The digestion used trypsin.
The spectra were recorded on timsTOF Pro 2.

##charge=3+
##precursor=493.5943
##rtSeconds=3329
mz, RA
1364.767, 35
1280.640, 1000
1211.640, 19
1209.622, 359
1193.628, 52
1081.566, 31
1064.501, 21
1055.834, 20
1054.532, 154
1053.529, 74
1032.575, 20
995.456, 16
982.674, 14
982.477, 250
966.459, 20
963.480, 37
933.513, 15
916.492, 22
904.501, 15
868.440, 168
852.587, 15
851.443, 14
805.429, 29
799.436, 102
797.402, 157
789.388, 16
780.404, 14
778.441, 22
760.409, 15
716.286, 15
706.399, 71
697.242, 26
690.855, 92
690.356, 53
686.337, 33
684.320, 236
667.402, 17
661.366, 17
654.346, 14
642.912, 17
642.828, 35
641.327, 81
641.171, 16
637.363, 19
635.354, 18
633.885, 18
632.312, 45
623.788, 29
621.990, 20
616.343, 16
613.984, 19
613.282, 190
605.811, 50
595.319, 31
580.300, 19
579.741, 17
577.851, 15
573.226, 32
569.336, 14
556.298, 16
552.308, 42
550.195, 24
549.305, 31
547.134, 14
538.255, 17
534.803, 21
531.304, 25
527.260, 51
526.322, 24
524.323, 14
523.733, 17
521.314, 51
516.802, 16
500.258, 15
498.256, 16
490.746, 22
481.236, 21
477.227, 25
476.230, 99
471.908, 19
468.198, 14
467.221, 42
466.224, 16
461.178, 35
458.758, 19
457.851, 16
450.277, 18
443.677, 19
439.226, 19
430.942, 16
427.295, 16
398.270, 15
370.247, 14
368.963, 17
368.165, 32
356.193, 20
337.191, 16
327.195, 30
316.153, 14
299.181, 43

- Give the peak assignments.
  {"476.230": "y3 +R[Deamidated]YH", "613.282": "y4 +H", "684.320": "y5 +A", "797.402": "y6 +L", "868.440": "y7 +A", "982.477": "y8 +N", "1053.529": "y9 +A", "527.260": "y9++", "1209.622": "y11 +GV", "1280.640": "y12 +A", "690.356": "y13++ +V", "632.312": "y12-NH3++", "778.441": "b9-NH3", "356.193": "int(VANA)"}

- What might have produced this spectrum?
  VVAGVANALAHR[Deamidated]YH
Match confidence: 0.90
Other contenders: -

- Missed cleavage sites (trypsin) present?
  It has none.